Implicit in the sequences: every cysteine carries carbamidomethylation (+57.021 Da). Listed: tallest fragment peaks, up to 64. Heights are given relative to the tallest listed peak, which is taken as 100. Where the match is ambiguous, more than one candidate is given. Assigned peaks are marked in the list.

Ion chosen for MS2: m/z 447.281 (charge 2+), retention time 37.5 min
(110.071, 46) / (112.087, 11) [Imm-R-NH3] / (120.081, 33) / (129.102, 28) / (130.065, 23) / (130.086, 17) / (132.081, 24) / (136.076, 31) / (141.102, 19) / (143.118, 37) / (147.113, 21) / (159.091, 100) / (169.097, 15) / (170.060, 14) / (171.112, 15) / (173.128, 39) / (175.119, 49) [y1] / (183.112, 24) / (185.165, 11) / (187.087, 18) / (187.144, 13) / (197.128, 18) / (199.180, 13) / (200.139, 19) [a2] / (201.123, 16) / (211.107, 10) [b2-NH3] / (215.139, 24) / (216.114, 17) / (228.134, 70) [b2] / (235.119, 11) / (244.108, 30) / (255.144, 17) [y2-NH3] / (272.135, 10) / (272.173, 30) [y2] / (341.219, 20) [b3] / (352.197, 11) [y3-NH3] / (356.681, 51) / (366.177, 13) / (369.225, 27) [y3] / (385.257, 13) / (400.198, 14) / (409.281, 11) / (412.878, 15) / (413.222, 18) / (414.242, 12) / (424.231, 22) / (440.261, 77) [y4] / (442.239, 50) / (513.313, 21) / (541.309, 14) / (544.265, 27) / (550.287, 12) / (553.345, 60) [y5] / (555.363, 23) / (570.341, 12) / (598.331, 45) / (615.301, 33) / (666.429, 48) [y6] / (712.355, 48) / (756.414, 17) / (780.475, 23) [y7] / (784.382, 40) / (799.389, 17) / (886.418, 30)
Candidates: {"INLIAPPR": 0.99}
Theoretical neutral mass: 892.5494 Da; Share of listed intensity explained: 28%; Backbone bonds with an ion: 7 of 7; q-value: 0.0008; Precursor neutral mass: 892.547 Da; Order not fixed by the main ion series: none

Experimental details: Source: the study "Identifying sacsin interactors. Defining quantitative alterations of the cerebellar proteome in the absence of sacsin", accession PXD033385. The study's record names Homo sapiens and Mus musculus. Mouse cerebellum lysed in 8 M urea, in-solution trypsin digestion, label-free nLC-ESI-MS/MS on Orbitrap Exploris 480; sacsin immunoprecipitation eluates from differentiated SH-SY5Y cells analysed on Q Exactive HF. Sample details: strain: C57BL/6; material: cerebellum; genotype: wild type; extract: whole tissue lysate (8 M urea); method: Orbitrap Exploris 480. Proteolysis: trypsin. Fragmentation by HCD.